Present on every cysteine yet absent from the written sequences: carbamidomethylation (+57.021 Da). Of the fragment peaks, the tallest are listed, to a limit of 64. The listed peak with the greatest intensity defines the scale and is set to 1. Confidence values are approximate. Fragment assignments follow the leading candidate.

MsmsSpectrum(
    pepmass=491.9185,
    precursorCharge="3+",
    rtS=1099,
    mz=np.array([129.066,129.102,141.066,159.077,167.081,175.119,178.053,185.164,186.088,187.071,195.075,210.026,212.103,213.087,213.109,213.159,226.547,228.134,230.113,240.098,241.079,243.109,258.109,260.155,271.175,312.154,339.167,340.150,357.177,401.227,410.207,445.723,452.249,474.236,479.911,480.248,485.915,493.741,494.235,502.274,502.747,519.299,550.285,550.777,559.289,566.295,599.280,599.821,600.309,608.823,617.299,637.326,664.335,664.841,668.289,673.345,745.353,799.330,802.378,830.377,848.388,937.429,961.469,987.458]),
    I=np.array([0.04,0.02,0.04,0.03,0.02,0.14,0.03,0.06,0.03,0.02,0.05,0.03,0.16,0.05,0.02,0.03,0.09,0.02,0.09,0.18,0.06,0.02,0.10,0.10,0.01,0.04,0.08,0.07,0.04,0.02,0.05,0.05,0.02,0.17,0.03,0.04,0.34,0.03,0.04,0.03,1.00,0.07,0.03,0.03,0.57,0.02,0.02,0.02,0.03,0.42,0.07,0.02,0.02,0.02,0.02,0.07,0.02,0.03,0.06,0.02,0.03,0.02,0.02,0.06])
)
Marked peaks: {"502.747": "y10++", "559.289": "y11++", "608.823": "y12++", "485.915": "precursor-H2O+++", "240.098": "b2-H2O", "474.236": "y9++", "175.119": "y1", "260.155": "y4++", "258.109": "b2", "230.113": "a2", "339.167": "b3-H2O", "673.345": "y13++", "340.150": "b3-NH3", "617.299": "y5-NH3", "519.299": "y4", "241.079": "b2-NH3", "802.378": "y7-NH3", "185.164": "int. VL-CO", "987.458": "y10-NH3", "445.723": "y8++", "410.207": "y7++", "494.235": "y10-NH3++", "129.066": "int. GA", "357.177": "b3", "186.088": "int. GQ", "550.777": "y11-NH3++", "502.274": "y4-NH3", "213.159": "int. VL", "493.741": "y10-H2O++", "550.285": "y11-H2O++", "600.309": "y12-NH3++", "452.249": "b4-H2O", "566.295": "b6-H2O", "401.227": "y3-NH3", "664.841": "y13-H2O++ M+1", "937.429": "b10-H2O", "637.326": "b7-H2O", "745.353": "y6-NH3", "243.109": "int. GGAG", "664.335": "y13-H2O++", "228.134": "int. LGG", "599.821": "y12-H2O++"}
Proposed peptides: {"QEVLGGAGQDTSRR": "near certain"}
PTMs: none
Formula: C58H100N22O23
Precursor error: +0.3 ppm
Bond coverage: 9 of 13
Protein: Fibronectin type-III domain-containing protein (Ferpe_1845, H9UEF3)
Protein positions: 739-752
Neutral mass: 1472.734 Da
Order taken from the database: G8-D10, T11-R13

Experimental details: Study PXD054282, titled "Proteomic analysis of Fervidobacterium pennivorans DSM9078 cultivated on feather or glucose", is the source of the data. The sample was prepared from Fervidobacterium pennivorans DSM 9078. The peptides come from proteins digested with trypsin. Recorded on Orbitrap Exploris 480.